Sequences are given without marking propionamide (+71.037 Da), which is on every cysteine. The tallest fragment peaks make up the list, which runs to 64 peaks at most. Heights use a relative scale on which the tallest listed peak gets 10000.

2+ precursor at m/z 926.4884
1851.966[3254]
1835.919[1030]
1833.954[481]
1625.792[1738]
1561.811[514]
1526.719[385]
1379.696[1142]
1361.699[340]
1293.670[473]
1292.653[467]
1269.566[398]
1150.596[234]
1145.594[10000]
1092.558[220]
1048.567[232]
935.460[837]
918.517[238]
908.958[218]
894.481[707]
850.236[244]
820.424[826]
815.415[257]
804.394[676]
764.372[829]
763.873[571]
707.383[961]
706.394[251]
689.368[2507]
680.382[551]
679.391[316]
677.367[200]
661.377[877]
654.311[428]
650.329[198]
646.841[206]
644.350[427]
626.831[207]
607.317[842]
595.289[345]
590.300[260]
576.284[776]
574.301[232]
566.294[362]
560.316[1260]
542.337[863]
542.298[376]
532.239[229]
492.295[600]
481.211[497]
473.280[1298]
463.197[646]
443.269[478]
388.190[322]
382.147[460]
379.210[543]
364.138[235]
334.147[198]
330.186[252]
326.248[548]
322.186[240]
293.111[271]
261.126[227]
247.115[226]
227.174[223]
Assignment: IIVM(+15.99)SFPLDNVDIGFR
P(correct): 0.99
Modified residues: oxidation on M4; Formula: C85H134N20O24S; Error: +1.2 ppm; Cleavages seen: 12 of 15; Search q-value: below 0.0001; From protein: Auxilin (DNAJC6, O75061); Location: 73-88; Observed mass: 1850.962 Da; Stretches of unproven order: P7-L8, F15-R16
What each peak is: 227.174 [b2], 322.186 [y2], 326.248 [b3], 334.147 [internal VM(+15.99)S], 379.210 [y3], 382.147 [internal M(+15.99)SF], 473.280 [b4], 481.211 [internal VM(+15.99)SF], 492.295 [y4], 542.298 [b5-H2O], 560.316 [b5], 590.300 [y5-NH3], 607.317 [y5], 646.841 [y11++], 654.311 [internal PLDNVD], 689.368 [b6-H2O], 706.394 [y6], 707.383 [b6], 763.873 [y13++], 764.372 [y13++ 13C], 804.394 [y14-H2O++], 820.424 [y7], 935.460 [y8], 1145.594 [y10], 1292.653 [y11], 1361.699 [y12-H2O], 1379.696 [y12], 1526.719 [y13], 1561.811 [y14-CH4SO], 1625.792 [y14], 1851.966 [parent]

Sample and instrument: The material is from Homo sapiens. Experimental condition: material: cerebral cortex; clinical group: chronic traumatic encephalopathy; extract: sarkosyl-insoluble fraction. Digestion protease: trypsin. Tandem mass spectra were obtained on timsTOF Pro.